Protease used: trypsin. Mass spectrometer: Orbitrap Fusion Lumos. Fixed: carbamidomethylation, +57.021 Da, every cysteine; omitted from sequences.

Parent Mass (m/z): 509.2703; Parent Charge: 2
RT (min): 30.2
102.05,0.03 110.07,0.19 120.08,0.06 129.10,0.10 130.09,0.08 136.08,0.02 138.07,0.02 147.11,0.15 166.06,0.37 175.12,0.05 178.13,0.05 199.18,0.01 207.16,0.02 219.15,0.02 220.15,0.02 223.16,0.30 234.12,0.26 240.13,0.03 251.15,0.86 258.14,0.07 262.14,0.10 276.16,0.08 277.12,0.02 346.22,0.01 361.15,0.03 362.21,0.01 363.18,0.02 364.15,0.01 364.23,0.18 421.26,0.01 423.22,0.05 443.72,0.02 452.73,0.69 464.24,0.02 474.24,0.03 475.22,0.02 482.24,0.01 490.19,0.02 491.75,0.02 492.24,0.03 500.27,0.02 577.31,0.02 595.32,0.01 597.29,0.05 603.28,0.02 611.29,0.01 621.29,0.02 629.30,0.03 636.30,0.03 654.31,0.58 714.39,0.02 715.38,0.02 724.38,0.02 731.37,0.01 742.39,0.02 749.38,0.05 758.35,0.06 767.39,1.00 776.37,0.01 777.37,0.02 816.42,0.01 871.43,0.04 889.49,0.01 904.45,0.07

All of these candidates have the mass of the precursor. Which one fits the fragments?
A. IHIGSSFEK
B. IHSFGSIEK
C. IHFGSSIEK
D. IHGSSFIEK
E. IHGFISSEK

A.

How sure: very strong
What each peak is: y7 at 767.39, b2 at 251.15, y8^2 at 452.73, y6 at 654.31, a2 at 223.16, imm(H) at 110.07, b3 at 364.23, y1 at 147.11, y1-H2O at 129.10, y2 at 276.16, y1-NH3 at 130.09, y2-H2O at 258.14, y8 at 904.45, imm(F) at 120.08, y5 at 597.29, y3 at 423.22, y7-H2O at 749.38, b8 at 871.43, y4-H2O at 492.24, y6-H2O at 636.30, imm(E) at 102.05, prec-H2O^2 at 500.27, b7 at 742.39, b7-H2O at 724.38, y8-H2O^2 at 443.72, b6-H2O at 577.31, a7 at 714.39, FE internal at 277.12, b4 at 421.26, b3-H2O at 346.22, b6 at 595.32, SFE internal at 364.15